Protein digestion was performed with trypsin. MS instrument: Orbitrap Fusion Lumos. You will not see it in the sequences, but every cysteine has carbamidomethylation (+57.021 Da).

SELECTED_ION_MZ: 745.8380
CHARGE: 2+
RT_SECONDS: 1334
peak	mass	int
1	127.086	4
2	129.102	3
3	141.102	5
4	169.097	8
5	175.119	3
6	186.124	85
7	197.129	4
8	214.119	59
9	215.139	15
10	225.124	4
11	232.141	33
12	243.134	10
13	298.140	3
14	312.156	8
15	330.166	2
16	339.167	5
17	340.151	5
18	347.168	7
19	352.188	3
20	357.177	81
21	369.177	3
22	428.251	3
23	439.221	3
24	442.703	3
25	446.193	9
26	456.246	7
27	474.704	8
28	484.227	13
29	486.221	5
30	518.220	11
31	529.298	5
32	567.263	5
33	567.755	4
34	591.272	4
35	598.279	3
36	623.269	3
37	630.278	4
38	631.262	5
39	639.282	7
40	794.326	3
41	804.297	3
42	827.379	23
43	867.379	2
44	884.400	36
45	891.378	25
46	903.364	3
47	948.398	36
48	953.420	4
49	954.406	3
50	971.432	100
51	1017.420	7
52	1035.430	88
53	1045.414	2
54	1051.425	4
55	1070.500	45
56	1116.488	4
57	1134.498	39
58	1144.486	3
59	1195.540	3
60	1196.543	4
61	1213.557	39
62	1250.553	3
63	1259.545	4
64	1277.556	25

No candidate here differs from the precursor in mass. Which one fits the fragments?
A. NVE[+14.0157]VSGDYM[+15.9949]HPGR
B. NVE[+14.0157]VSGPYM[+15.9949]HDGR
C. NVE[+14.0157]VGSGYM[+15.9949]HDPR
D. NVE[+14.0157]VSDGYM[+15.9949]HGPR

NVE[+14.0157]VSGPYM[+15.9949]HDGR, choice B.

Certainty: strong
Fragment annotation: 175.119 [y1] | 232.141 [y2] | 347.168 [y3] | 484.227 [y4] | 631.262 [y5] | 794.326 [y6] | 891.378 [y7] | 446.193 [y7(2+)] | 948.398 [y8] | 474.704 [y8(2+)] | 1035.430 [y9] | 518.220 [y9(2+)] | 1134.498 [y10] | 567.755 [y10(2+)] | 1277.556 [y11] | 639.282 [y11(2+)] | 214.119 [b2] | 357.177 [b3] | 456.246 [b4] | 1259.545 [b11] | 630.278 [b11(2+)] | 567.263 [y5-CH4SO] | 827.379 [y7-CH4SO] | 884.400 [y8-CH4SO] | 442.703 [y8-CH4SO(2+)] | 971.432 [y9-CH4SO] | 1017.420 [y9-H2O] | 486.221 [y9-CH4SO(2+)] | 1070.500 [y10-CH4SO] | 1116.488 [y10-H2O] | 1213.557 [y11-CH4SO] | 339.167 [b3-H2O] | 340.151 [b3-NH3] | 439.221 [b4-NH3] | 1195.540 [b11-CH4SO] | 186.124 [a2] | 428.251 [a4] | 215.139 [int VE[+14.0157]-CO] | 225.124 [int VE[+14.0157]-H2O] | 243.134 [int VE[+14.0157]] | 312.156 [int E[+14.0157]VS-H2O] | 330.166 [int E[+14.0157]VS] | 1196.543 [b11-CH4SO iso1]